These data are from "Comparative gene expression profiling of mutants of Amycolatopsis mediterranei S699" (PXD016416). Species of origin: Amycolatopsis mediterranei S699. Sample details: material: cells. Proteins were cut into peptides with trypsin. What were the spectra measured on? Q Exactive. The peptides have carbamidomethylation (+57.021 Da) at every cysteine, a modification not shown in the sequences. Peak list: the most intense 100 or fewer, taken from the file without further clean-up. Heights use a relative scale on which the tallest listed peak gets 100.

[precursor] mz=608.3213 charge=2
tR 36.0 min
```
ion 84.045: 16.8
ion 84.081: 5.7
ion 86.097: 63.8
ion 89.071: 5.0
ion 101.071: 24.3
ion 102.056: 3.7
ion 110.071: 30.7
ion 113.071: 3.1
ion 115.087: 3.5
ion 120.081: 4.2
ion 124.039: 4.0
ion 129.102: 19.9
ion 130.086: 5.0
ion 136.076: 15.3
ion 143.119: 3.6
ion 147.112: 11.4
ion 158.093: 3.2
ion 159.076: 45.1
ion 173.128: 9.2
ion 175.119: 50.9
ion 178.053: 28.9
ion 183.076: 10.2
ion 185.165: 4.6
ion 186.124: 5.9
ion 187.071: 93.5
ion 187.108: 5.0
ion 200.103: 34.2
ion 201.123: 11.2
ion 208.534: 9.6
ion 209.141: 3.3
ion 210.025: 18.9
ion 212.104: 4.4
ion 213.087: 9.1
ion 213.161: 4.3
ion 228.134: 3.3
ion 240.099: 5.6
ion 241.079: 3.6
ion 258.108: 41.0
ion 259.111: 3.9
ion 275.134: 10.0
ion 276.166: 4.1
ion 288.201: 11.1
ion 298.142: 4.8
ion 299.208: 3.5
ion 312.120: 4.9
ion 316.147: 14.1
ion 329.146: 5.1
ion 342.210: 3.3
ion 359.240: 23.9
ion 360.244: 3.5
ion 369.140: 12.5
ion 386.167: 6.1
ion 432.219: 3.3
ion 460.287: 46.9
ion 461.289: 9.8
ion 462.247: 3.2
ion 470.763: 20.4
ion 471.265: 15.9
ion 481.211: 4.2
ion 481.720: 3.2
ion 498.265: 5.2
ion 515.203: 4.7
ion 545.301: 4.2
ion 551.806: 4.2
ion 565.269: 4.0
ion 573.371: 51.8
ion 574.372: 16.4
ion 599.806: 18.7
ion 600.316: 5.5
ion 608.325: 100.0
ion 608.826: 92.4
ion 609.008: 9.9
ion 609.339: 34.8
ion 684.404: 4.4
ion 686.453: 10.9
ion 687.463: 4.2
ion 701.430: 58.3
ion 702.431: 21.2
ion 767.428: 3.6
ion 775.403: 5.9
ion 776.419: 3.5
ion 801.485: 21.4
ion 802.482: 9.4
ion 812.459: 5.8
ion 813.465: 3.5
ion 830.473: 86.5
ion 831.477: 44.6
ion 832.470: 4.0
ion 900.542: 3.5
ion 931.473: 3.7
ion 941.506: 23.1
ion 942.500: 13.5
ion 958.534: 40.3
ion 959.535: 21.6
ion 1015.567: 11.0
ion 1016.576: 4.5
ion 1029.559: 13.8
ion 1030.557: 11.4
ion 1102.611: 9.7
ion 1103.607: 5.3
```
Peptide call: DAAQEQLTALR
Reliability: 99%
Precursor mass error: +2.1 ppm
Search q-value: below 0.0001
Protein: Phosphomannomutase (RAM_04620, A0A9R0U6B0)
Position in protein: 526-536
Measured neutral mass: 1214.628 Da
Residues the ladder does not order: D1-A2
Peaks accounted for:
ion	m/z
imm E-H2O	84.045
imm L/I	86.097
imm Q	101.071
imm E	102.056
y1-NH3	158.093
a2	159.076
y1	175.119
b2	187.071
internal AQ	200.103
b3-H2O	240.099
b3	258.108
b3 isotope	259.111
y2	288.201
internal AQE	329.146
y3-NH3	342.210
y3	359.240
y3 isotope	360.244
b4-NH3	369.140
b4	386.167
y4	460.287
y4 isotope	461.289
y8-H2O++	470.763
y8-H2O++ isotope	471.265
y5	573.371
y5 isotope	574.372
precursor-NH3++	599.806
y6-NH3	684.404
y6	701.430
y6 isotope	702.431
y7-H2O	812.459
y7-H2O isotope	813.465
y7	830.473
y7 isotope	831.477
y8-NH3	941.506
y8	958.534
y8 isotope	959.535
y9	1029.559
y9 isotope	1030.557